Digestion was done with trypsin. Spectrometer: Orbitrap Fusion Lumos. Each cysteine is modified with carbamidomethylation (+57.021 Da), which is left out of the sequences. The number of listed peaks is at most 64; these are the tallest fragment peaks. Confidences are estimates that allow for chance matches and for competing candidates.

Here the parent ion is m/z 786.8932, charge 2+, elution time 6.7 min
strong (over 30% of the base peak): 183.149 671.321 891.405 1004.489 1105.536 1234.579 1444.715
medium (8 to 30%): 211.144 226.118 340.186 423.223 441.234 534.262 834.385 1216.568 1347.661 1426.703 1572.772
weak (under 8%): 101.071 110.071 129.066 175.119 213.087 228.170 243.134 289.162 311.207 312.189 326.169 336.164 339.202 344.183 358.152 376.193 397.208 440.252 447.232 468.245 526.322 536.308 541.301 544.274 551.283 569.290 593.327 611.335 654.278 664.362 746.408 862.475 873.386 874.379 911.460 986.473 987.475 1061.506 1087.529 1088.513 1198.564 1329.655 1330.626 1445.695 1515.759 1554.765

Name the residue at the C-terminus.
Arginine, written R.

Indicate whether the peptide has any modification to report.
No, none.

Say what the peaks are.
a2 101.071
H immonium 110.071
b2 129.066
y1 175.119
internal PI-CO 183.149
internal PI 211.144
b3 226.118
internal IE 243.134
y2 289.162
a4 311.207
internal IET-H2O 326.169
b4 339.202
internal PIE 340.186
internal IET 344.183
internal GYH 358.152
y3 376.193
a5 440.252
internal PIET 441.234
y4 447.232
b5 468.245
y5 534.262
a6 541.301
b6-H2O 551.283
b6 569.290
internal PIETLG 611.335
b7-H2O 664.362
y6 671.321
y7 834.385
y8-NH3 874.379
y8 891.405
y9-H2O 986.473
y9-H2O iso1 987.475
y9 1004.489
y10-H2O 1087.529
y10-NH3 1088.513
y10 1105.536
y11-H2O 1216.568
y11 1234.579
y12-H2O 1329.655
y12-NH3 1330.626
y12 1347.661
y13-H2O 1426.703
y13 1444.715
y14 1515.759
precursor 1572.772

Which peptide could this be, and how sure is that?
GAPIETLGYHSASNR (confidence 99%)